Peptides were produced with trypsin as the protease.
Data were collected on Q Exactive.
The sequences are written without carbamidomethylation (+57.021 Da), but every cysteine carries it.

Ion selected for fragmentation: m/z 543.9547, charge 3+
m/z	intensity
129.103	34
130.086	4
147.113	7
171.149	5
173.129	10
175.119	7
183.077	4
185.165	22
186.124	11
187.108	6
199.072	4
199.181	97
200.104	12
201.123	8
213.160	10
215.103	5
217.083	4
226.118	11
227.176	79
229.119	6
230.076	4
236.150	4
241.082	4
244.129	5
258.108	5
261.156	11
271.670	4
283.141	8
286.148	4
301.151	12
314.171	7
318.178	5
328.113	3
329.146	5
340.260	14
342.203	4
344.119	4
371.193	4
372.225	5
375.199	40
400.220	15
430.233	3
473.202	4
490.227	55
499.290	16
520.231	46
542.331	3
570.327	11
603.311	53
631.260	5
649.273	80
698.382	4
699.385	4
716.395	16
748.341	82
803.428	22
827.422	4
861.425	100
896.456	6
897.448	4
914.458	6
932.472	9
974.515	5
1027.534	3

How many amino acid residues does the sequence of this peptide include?
Residue count: 16.

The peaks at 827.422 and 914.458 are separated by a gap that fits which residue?
The difference is 87.036, which corresponds to serine (S), residue mass 87.032.

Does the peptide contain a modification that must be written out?
None.

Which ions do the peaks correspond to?
490.23 [y5], 603.31 [y6], 375.20 [y4], 129.10 [y1-H2O], 803.43 [y8], 716.40 [y7], 499.29 [b5], 400.22 [b4], 301.15 [b3], 570.33 [b6], 261.16 [y2], 186.12 [b2], 932.47 [y9], 283.14 [b3-H2O], 314.17 [internal-DVV], 147.11 [y1], 896.46 [b9-H2O], 914.46 [b9], 318.18 [y3], 329.15 [internal-AQE], 372.23 [a4], 244.13 [y2-NH3], 473.20 [y5-NH3], 130.09 [y1-NH3], 342.20 [internal-LLD], 698.38 [b7], 230.08 [internal-DGG], 827.42 [b8], 344.12 [internal-DGGN], 542.33 [a6], 1027.53 [b10]

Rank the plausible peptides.
GKDVVAQESLLDGGNK
Match probability: 99%
Lower-ranked matches: none

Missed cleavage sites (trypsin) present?
1 missed, following K2.

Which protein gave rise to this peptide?
Agrin (Agrn, M0QWP1), residues 78 to 93.

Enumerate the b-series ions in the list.
b2, b3, b4, b5, b6, b7, b8, b9 and b10.

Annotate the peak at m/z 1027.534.
The peak at m/z 1027.534 is assigned to b10, which represents the first 10 residues (GKDVVAQESL), charge 1+.